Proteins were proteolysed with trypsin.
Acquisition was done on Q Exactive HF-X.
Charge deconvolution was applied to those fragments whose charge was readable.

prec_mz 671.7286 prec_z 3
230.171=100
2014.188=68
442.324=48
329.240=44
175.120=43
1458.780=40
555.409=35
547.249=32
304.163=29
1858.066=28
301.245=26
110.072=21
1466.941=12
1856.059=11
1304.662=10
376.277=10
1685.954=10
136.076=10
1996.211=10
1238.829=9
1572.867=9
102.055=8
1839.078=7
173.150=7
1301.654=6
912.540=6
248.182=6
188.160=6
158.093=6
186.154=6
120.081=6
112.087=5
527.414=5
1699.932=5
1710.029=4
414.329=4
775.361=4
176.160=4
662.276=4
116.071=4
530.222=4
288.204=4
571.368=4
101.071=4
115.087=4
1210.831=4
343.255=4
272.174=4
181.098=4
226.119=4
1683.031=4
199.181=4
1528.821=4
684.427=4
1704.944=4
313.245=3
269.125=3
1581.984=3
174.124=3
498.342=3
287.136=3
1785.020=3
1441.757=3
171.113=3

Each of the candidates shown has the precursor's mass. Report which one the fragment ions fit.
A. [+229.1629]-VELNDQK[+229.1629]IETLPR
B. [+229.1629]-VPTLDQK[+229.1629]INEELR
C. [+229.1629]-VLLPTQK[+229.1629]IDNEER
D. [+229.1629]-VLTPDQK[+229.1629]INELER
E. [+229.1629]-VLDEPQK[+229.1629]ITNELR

Candidate C: [+229.1629]-VLLPTQK[+229.1629]IDNEER. b and y ions matched in the spectrum: 5 for A, 4 for B, 13 for C, 6 for D and 5 for E.

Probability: 0.99
Assignments:
m/z 101.071: immonium Q
m/z 102.055: immonium E
m/z 112.087: immonium R-NH3
m/z 158.093: y(1)-NH3
m/z 175.120: y(1)
m/z 230.171: whole tag
m/z 287.136: y(2)-NH3
m/z 301.245: a(1)
m/z 304.163: y(2)
m/z 329.240: b(1)
m/z 414.329: a(2)
m/z 442.324: b(2)
m/z 527.414: a(3)
m/z 530.222: y(4)-NH3
m/z 547.249: y(4)
m/z 555.409: b(3)
m/z 662.276: y(5)
m/z 684.427: int PTQK[+229.1629]
m/z 775.361: y(6)
m/z 912.540: int PTQK[+229.1629]ID
m/z 1210.831: a(7)
m/z 1238.829: b(7)
m/z 1441.757: y(10)-NH3
m/z 1458.780: y(10)
m/z 1466.941: b(9)
m/z 1710.029: b(11)
m/z 1839.078: b(12)